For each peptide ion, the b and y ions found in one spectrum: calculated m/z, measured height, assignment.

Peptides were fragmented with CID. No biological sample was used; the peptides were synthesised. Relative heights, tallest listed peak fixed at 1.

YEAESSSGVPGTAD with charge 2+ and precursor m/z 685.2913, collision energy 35
(205.082,0.01) "y(2)"
(293.113,0.01) "b(2)"
(306.130,0.01) "y(3)"
(363.151,0.01) "y(4)"
(364.150,0.01) "b(3)"
(460.204,1.00) "y(5)"
(493.193,0.03) "b(4)"
(559.272,0.02) "y(6)"
(580.225,0.02) "b(5)"
(616.294,0.04) "y(7)"
(667.257,0.21) "b(6)"
(703.326,0.03) "y(8)"
(754.289,0.03) "b(7)"
(790.358,0.02) "y(9)"
(811.310,0.02) "b(8)"
(877.390,0.04) "y(10)"
(910.379,0.91) "b(9)"
(1006.432,0.01) "y(11)"
(1007.432,0.01) "b(10)"
(1064.453,0.01) "b(11)"
(1077.469,0.01) "y(12)"
(1165.501,0.02) "b(12)"
(1236.538,0.01) "b(13)"

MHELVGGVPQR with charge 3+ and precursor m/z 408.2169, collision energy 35
(135.057,0.01) "b(2)++"
(152.092,0.01) "y(2)++"
(175.119,0.01) "y(1)"
(200.619,0.26) "y(3)++"
(250.153,0.01) "y(4)++"
(256.120,0.01) "b(4)++"
(269.107,0.01) "b(2)"
(278.664,0.01) "y(5)++"
(303.178,0.03) "y(2)"
(305.655,0.02) "b(5)++"
(307.174,0.05) "y(6)++"
(334.165,0.02) "b(6)++"
(356.709,0.02) "y(7)++"
(362.676,0.06) "b(7)++"
(398.149,0.77) "b(3)"
(400.230,1.00) "y(3)"
(413.251,0.01) "y(8)++"
(460.737,0.01) "b(9)++"
(499.299,0.02) "y(4)"
(511.233,0.02) "b(4)"
(524.766,0.01) "b(10)++"
(546.301,0.01) "y(10)++"
(556.320,0.02) "y(5)"
(610.302,0.06) "b(5)"
(613.342,0.03) "y(6)"
(667.323,0.02) "b(6)"
(712.410,0.01) "y(7)"
(724.345,0.16) "b(7)"
(823.413,0.10) "b(8)"
(825.494,0.01) "y(8)"
(920.466,0.01) "b(9)"

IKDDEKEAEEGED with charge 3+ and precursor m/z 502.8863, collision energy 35
(242.186,0.01) "b(2)"
(263.087,0.01) "y(2)"
(301.145,0.01) "b(5)++"
(320.109,0.02) "y(3)"
(357.213,0.01) "b(3)"
(365.193,0.04) "b(6)++"
(429.714,0.02) "b(7)++"
(449.151,0.06) "y(4)"
(453.688,0.01) "y(8)++"
(465.232,0.07) "b(8)++"
(472.240,0.01) "b(4)"
(518.209,0.01) "y(9)++"
(529.754,0.14) "b(9)++"
(575.723,0.01) "y(10)++"
(578.194,0.02) "y(5)"
(594.275,0.13) "b(10)++"
(601.283,0.01) "b(5)"
(622.786,0.13) "b(11)++"
(633.236,0.01) "y(11)++"
(649.231,0.01) "y(6)"
(687.307,1.00) "b(12)++"
(697.284,0.01) "y(12)++"
(729.378,0.01) "b(6)"
(778.274,0.01) "y(7)"
(858.420,0.01) "b(7)"
(906.369,0.01) "y(8)"
(929.457,0.01) "b(8)"
(1035.411,0.01) "y(9)"
(1058.500,0.01) "b(9)"

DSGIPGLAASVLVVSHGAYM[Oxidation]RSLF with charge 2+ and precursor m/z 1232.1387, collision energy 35
(366.202,0.01) "y(3)"
(373.172,0.01) "b(4)"
(470.225,0.02) "b(5)"
(522.303,0.07) "y(4)"
(527.246,0.01) "b(6)"
(640.330,0.06) "b(7)"
(669.339,0.08) "y(5)"
(711.367,0.09) "b(8)"
(748.390,0.02) "y(13)++"
(752.412,0.01) "b(16)++"
(782.404,0.09) "b(9)"
(797.924,0.01) "y(14)++"
(816.441,0.01) "b(18)++"
(832.402,0.11) "y(6)"
(841.440,0.08) "y(15)++"
(869.436,0.06) "b(10)"
(903.439,0.10) "y(7)"
(912.477,0.12) "y(17)++"
(960.461,0.52) "y(8)"
(968.505,0.13) "b(11)"
(971.491,0.01) "b(20)++"
(997.530,0.02) "y(19)++"
(1049.541,0.10) "b(21)++"
(1081.589,0.15) "b(12)"
(1093.057,0.10) "b(22)++"
(1097.520,0.35) "y(9)"
(1102.598,0.12) "y(21)++"
(1131.109,0.07) "y(22)++"
(1149.599,0.45) "b(23)++"
(1180.657,0.19) "b(13)"
(1184.552,1.00) "y(10)"
(1279.726,0.10) "b(14)"
(1283.620,0.67) "y(11)"
(1366.758,0.06) "b(15)"
(1382.688,0.42) "y(12)"
(1495.773,0.45) "y(13)"
(1503.817,0.10) "b(16)"
(1560.838,0.05) "b(17)"
(1594.841,0.13) "y(14)"
(1631.875,0.09) "b(18)"
(1681.873,0.20) "y(15)"
(1752.910,0.15) "y(16)"
(1794.938,0.06) "b(19)"
(1823.947,0.15) "y(17)"
(1937.031,0.01) "y(18)"
(1941.974,0.02) "b(20)"
(1994.053,0.02) "y(19)"

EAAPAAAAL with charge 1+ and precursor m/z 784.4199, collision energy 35
(272.124,0.01) "b(3)"
(274.176,0.01) "y(3)"
(345.213,0.01) "y(4)"
(369.177,0.03) "b(4)"
(416.250,0.01) "y(5)"
(440.214,0.10) "b(5)"
(511.251,0.20) "b(6)"
(513.303,0.76) "y(6)"
(582.288,0.63) "b(7)"
(584.340,0.15) "y(7)"
(653.325,1.00) "b(8)"
(655.377,0.01) "y(8)"

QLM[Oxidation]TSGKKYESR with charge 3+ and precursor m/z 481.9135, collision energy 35
(175.119,0.04) "y(1)"
(196.100,0.06) "y(3)++"
(242.150,0.06) "b(2)"
(262.151,1.00) "y(2)"
(277.632,0.13) "y(4)++"
(341.680,0.52) "y(5)++"
(381.694,0.01) "b(7)++"
(389.185,0.02) "b(3)"
(391.194,0.20) "y(3)"
(405.727,0.09) "y(6)++"
(434.238,0.26) "y(7)++"
(445.742,0.04) "b(8)++"
(477.754,0.26) "y(8)++"
(490.233,0.01) "b(4)"
(527.273,0.02) "b(9)++"
(528.278,0.71) "y(9)++"
(554.257,0.71) "y(4)"
(577.265,0.01) "b(5)"
(591.795,0.22) "b(10)++"
(601.795,0.57) "y(10)++"
(634.286,0.02) "b(6)"
(635.311,0.03) "b(11)++"
(658.337,0.14) "y(11)++"
(682.352,0.20) "y(5)"
(762.381,0.02) "b(7)"
(810.447,0.01) "y(6)"
(867.468,0.01) "y(7)"
(890.476,0.01) "b(8)"
(1055.548,0.01) "y(9)"

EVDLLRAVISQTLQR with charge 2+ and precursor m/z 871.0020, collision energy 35
(303.178,0.01) "y(2)"
(344.145,0.01) "b(3)"
(399.229,0.01) "b(7)++"
(416.262,0.01) "y(3)"
(423.246,0.01) "y(7)++"
(457.229,0.01) "b(4)"
(505.306,0.01) "b(9)++"
(508.298,0.01) "y(9)++"
(517.309,0.02) "y(4)"
(548.822,0.01) "b(10)++"
(570.313,0.01) "b(5)"
(586.349,0.02) "y(10)++"
(642.891,0.02) "y(11)++"
(645.368,0.03) "y(5)"
(663.375,0.01) "b(12)++"
(699.433,1.00) "y(12)++"
(719.917,0.01) "b(13)++"
(726.414,0.05) "b(6)"
(732.400,0.11) "y(6)"
(756.946,0.05) "y(13)++"
(783.946,0.01) "b(14)++"
(797.452,0.04) "b(7)"
(806.481,0.13) "y(14)++"
(845.484,0.11) "y(7)"
(896.520,0.04) "b(8)"
(944.552,0.07) "y(8)"
(1009.604,0.08) "b(9)"
(1015.589,0.16) "y(9)"
(1096.636,0.02) "b(10)"
(1171.691,0.01) "y(10)"
(1224.695,0.04) "b(11)"
(1284.775,0.01) "y(11)"
(1325.742,0.02) "b(12)"
(1438.826,0.03) "b(13)"
(1512.886,0.01) "y(13)"
(1566.885,0.06) "b(14)"

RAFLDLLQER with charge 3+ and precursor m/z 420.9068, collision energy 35
(175.119,0.02) "y(1)"
(188.111,0.01) "b(3)++"
(216.614,0.07) "y(3)++"
(228.146,0.01) "b(2)"
(244.653,0.01) "b(4)++"
(273.156,0.16) "y(4)++"
(302.166,0.03) "b(5)++"
(304.162,0.14) "y(2)"
(329.698,0.14) "y(5)++"
(358.708,0.19) "b(6)++"
(375.214,0.04) "b(3)"
(387.211,0.05) "y(6)++"
(415.250,0.03) "b(7)++"
(432.220,1.00) "y(3)"
(443.753,0.01) "y(7)++"
(479.279,0.08) "b(8)++"
(488.298,0.05) "b(4)"
(543.801,0.03) "b(9)++"
(545.304,0.28) "y(4)"
(603.325,0.33) "b(5)"
(658.388,0.03) "y(5)"
(716.409,0.55) "b(6)"
(773.415,0.01) "y(6)"
(829.493,0.03) "b(7)"
(957.552,0.01) "b(8)"